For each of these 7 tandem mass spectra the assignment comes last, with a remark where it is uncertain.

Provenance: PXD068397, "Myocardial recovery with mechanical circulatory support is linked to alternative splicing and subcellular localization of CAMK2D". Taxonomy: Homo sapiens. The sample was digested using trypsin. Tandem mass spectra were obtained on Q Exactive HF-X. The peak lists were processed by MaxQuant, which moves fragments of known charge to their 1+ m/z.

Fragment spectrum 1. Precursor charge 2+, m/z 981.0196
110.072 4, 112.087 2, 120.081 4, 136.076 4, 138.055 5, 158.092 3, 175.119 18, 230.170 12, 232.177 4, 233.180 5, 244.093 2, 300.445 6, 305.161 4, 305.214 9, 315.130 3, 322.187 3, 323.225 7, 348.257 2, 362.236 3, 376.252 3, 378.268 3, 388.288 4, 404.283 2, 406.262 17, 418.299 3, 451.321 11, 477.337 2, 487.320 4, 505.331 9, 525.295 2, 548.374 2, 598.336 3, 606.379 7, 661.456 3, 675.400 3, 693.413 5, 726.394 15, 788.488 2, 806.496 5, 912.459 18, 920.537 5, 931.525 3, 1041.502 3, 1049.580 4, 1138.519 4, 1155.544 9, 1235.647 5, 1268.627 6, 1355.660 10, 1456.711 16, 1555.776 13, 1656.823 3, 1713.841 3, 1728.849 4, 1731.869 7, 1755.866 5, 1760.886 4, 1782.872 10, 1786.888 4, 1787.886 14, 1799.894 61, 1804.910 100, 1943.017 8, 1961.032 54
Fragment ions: 1961.032 (parent), 175.119 (y_1), 912.459 (y_7), 406.262 (b_1), 1456.711 (y_12), 726.394 (y_5), 1555.776 (y_13), 1355.660 (y_11), 1155.544 (y_9), 505.331 (b_2), 305.214 (cleaved tag), 606.379 (b_3), 1268.627 (y_10), 1235.647 (b_9), 806.496 (b_5), 693.413 (b_4), 920.537 (b_6), 1049.580 (b_7), 136.076 (Imm-Y), 305.161 (y_2-NH3), 487.320 (b_2-H2O), 1138.519 (y_9-NH3), 120.081 (Imm-F), 378.268 (a_1), 158.092 (y_1-NH3), 1041.502 (y_8), 322.187 (y_2), 675.400 (b_4-H2O), 598.336 (y_4), 315.130 (GEQ internal), 477.337 (a_2), 112.087 (Imm-R-NH3), 788.488 (b_5-H2O)
Call: (tmtpro)-TVTSLNEGEQYLFR
Est. probability: 99%
Modifications: a TMTpro tag on the N-terminus
Formula: C81[13C]7H138N20[15N]2O28
Precursor error: +1.0 ppm
From protein: Titin (TTN, Q8WZ42)

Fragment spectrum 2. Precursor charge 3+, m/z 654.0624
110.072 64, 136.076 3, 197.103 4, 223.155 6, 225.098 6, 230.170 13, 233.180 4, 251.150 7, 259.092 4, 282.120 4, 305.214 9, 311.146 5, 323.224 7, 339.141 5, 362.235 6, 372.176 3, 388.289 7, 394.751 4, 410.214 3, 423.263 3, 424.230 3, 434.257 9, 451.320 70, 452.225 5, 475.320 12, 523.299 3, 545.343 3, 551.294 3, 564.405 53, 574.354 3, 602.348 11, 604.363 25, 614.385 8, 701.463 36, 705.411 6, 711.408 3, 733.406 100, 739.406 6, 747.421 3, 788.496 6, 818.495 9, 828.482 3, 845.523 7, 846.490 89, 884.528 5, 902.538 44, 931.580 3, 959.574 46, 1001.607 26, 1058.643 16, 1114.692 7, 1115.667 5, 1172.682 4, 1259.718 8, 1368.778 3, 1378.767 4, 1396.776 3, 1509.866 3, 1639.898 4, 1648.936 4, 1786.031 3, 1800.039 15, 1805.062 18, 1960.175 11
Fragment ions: 733.406 (b_4), 846.490 (b_5), 451.320 (y_1), 110.072 (Imm-H), 564.405 (y_2), 959.574 (b_6), 902.538 (y_6), 701.463 (y_3), 1001.607 (y_7), 604.363 (b_3), 1058.643 (b_7), 475.320 (b_2), 1960.175 (parent), 818.495 (a_5), 305.214 (cleaved tag), 1259.718 (b_10), 251.150 (HL internal), 845.523 (y_5), 1114.692 (y_8), 705.411 (a_4), 223.155 (HL-CO internal), 362.235 (b_1), 225.098 (SH internal), 788.496 (y_4), 884.528 (y_6-H2O), 1115.667 (b_8), 339.141 (GGSH internal), 197.103 (SH-CO internal), 259.092 (EQ(deam) internal), 282.120 (GSH internal), 1172.682 (b_9), 1378.767 (b_11-H2O), 394.751 (y_4(2+)), 1396.776 (b_11), 931.580 (a_6), 1509.866 (b_12), 1368.778 (a_11), 828.482 (b_5-H2O), 372.176 (LEQ(deam) internal), 423.263 (y_5(2+))
Call: (tmtpro)-GLEQ(deam)LLVGGSHLK(tmtpro)
Est. probability: 99%
Modifications: a TMTpro tag on the N-terminus, deamidation on Q4 and a TMTpro tag on K13
Formula: C76[13C]14H152N18[15N]4O25
Precursor error: +0.2 ppm
From protein: Collagen alpha-1(VI) chain (COL6A1, P12109)

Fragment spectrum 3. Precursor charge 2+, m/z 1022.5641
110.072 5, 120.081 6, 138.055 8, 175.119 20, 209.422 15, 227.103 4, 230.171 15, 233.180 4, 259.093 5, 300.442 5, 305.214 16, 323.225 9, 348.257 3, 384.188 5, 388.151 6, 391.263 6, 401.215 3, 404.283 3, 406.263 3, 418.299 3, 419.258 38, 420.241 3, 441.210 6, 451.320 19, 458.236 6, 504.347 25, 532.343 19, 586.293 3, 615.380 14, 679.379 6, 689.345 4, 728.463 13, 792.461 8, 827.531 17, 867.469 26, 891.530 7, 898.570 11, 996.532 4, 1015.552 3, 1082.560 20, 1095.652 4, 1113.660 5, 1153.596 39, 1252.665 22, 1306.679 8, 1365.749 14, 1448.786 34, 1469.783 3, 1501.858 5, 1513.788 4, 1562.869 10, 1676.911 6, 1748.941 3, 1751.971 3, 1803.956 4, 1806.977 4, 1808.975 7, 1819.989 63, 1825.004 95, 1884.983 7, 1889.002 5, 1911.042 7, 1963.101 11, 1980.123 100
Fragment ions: 1153.596 (y_11), 419.258 (b_1), 1448.786 (y_14-CH4SO), 867.469 (y_8), 504.347 (a_2), 1252.665 (y_12), 175.119 (y_1), 1082.560 (y_10), 532.343 (b_2), 827.531 (b_5-CH4SO), 305.214 (cleaved tag), 1365.749 (y_13), 615.380 (b_3-CH4SO), 728.463 (b_4-CH4SO), 898.570 (b_6-CH4SO), 792.461 (b_4), 891.530 (b_5), 391.263 (a_1), 458.236 (y_4), 441.210 (y_4-NH3), 679.379 (b_3), 1113.660 (b_8-CH4SO), 384.188 (y_3-NH3), 401.215 (y_3), 586.293 (y_5)
Call: (tmtpro)-NIM(ox)LVASQPALQGPER
Est. probability: 99%
Modifications: a TMTpro tag on the N-terminus and oxidation on M3
Formula: C82[13C]7H151N23[15N]2O27S
Precursor error: +1.4 ppm
From protein: Basement membrane-specific heparan sulfate proteoglycan core protein (HSPG2, P98160)

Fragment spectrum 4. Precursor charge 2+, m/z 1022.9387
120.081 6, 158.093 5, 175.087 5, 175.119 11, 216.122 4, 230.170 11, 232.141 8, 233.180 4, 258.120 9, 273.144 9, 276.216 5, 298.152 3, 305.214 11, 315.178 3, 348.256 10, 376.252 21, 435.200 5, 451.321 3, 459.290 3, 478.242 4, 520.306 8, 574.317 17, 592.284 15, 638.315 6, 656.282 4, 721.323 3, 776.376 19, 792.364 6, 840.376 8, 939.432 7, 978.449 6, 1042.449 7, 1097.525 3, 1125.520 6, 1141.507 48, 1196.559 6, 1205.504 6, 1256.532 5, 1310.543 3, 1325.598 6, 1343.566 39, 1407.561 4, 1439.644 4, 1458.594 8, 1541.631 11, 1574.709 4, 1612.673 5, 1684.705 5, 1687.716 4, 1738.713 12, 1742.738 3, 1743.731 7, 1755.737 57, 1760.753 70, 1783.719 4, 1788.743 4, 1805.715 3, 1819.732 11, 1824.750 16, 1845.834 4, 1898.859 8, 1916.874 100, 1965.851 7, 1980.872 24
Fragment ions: 376.252 (b_1), 592.284 (y_5-CH4SO), 175.119 (y_1), 305.214 (cleaved tag), 348.256 (a_1), 232.141 (y_2), 939.432 (y_8-CH4SO), 1042.449 (b_6), 792.364 (y_7-CH4SO), 120.081 (Imm-F), 158.093 (y_1-NH3), 656.282 (y_5), 478.242 (y_4-CH4SO), 721.323 (y_6-CH4SO), 315.178 (y_3-CH4SO)
Call: (tmtpro)-AM(diox)DSDWFAENYM(ox)GR
Est. probability: 25%
Not ruled out: (tmtpro)-AMDSDW(diox)FAENYM(ox)GR - 10%; another sequence or form - 65%
Localization is not certain.

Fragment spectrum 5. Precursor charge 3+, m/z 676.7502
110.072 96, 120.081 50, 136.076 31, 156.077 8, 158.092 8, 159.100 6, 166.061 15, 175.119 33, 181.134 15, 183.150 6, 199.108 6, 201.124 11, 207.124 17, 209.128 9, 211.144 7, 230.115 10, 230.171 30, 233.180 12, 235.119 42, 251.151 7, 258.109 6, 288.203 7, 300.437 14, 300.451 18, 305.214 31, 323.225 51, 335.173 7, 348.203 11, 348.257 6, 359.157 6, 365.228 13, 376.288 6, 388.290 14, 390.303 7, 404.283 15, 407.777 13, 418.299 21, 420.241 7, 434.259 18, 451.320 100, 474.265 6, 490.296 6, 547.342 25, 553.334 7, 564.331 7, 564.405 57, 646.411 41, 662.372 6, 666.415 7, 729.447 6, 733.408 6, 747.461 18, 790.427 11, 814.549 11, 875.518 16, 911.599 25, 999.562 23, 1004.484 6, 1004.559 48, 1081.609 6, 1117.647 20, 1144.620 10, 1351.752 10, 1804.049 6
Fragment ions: 451.320 (y_1), 110.072 (Imm-H), 564.405 (y_2), 1004.559 (b_6), 235.119 (PH internal), 646.411 (b_3), 305.214 (cleaved tag), 911.599 (y_5), 547.342 (b_2), 1117.647 (b_7), 434.259 (b_1), 747.461 (b_4), 207.124 (PH-CO internal), 875.518 (b_5), 407.777 (y_4(2+)), 201.124 (VT internal), 348.203 (LPH internal), 814.549 (y_4), 230.115 (TQ internal), 1351.752 (b_9), 211.144 (LP internal), 251.151 (HL internal), 729.447 (b_4-H2O), 359.157 (TQQ(deam) internal), 183.150 (LP-CO internal), 258.109 (QQ(deam) internal)
Call: (tmtpro)-ELVTQQ(deam)LPHLLK(tmtpro)
Est. probability: 98%
Modifications: a TMTpro tag on the N-terminus, deamidation on Q6 and a TMTpro tag on K12
Formula: C81[13C]14H160N18[15N]4O25
Precursor error: +0.6 ppm
From protein: Protein S100-A13 (S100A13, Q99584)

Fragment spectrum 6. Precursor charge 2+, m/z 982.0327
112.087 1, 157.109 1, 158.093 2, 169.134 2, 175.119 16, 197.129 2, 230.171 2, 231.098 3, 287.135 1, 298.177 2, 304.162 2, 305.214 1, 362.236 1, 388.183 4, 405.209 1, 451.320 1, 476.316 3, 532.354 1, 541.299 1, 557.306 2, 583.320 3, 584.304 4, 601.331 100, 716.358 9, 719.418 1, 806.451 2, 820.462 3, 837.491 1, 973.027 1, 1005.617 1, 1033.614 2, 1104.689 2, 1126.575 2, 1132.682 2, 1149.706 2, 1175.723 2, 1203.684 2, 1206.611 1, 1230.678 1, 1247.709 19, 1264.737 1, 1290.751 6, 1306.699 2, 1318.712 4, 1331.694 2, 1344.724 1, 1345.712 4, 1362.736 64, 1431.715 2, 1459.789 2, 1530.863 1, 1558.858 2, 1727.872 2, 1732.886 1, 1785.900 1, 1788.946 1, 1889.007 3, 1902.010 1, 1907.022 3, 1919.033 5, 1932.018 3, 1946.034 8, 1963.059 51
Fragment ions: 601.331 (y_5), 1362.736 (b_10), 1963.059 (parent), 1247.709 (b_9), 175.119 (y_1), 716.358 (y_6), 584.304 (y_5-NH3), 1345.712 (b_10-NH3), 388.183 (y_3-NH3), 583.320 (y_5-H2O), 231.098 (TE internal), 820.462 (b_5-NH3), 1431.715 (y_13), 1033.614 (b_7), 1126.575 (y_10), 1459.789 (b_11), 197.129 (PV internal), 1132.682 (b_8), 169.134 (PV-CO internal), 1558.858 (b_12), 298.177 (TPV internal), 304.162 (y_2), 1104.689 (a_8), 158.093 (y_1-NH3), 405.209 (y_3), 305.214 (cleaved tag), 532.354 (b_2), 1788.946 (b_14), 973.027 (parent-H2O(2+)), 362.236 (b_1), 1005.617 (a_7), 837.491 (b_5), 1344.724 (b_10-H2O), 719.418 (b_4-NH3), 112.087 (Imm-R-NH3), 287.135 (y_2-NH3), 1530.863 (a_12), 1230.678 (b_9-NH3), 157.109 (y_1-H2O)
Call: (tmtpro)-GR(me)GFTPVVDDPVTER
Est. probability: 90%
Modifications: a TMTpro tag on the N-terminus and methylation on R2
Formula: C80[13C]7H140N22[15N]2O27
Precursor error: +0.7 ppm
From protein: Nebulette (NEBL, O76041)

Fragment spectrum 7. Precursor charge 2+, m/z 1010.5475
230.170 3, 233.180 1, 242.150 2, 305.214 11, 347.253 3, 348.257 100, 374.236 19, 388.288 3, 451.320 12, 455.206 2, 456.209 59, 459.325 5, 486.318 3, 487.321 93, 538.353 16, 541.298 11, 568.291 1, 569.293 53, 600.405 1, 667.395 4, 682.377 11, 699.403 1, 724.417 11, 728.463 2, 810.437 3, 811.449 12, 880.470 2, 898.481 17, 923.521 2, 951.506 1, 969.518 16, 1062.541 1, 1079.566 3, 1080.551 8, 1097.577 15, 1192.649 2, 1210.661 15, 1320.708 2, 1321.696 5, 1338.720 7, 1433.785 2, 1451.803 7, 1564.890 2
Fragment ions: 456.209 (b_1), 569.293 (b_2), 898.481 (y_6), 538.353 (y_2), 969.518 (y_7), 1210.661 (y_9), 1097.577 (y_8), 811.449 (y_5), 451.320 (y_1), 305.214 (cleaved tag), 682.377 (b_3), 724.417 (y_4), 541.298 (a_2), 1080.551 (y_8-NH3), 1451.803 (y_11), 1338.720 (y_10), 1321.696 (y_10-NH3), 667.395 (y_3), 1079.566 (y_8-H2O), 810.437 (b_4), 1564.890 (y_12), 923.521 (b_5), 1433.785 (y_11-H2O), 880.470 (y_6-H2O), 1320.708 (y_10-H2O), 242.150 (LQ internal), 1192.649 (y_9-H2O), 951.506 (y_7-H2O)
Call: [+304.2071]-C[+47.9847]LLQIQASSGESK[+304.2071]
Est. probability: 40%
Not ruled out: another sequence or form - 60%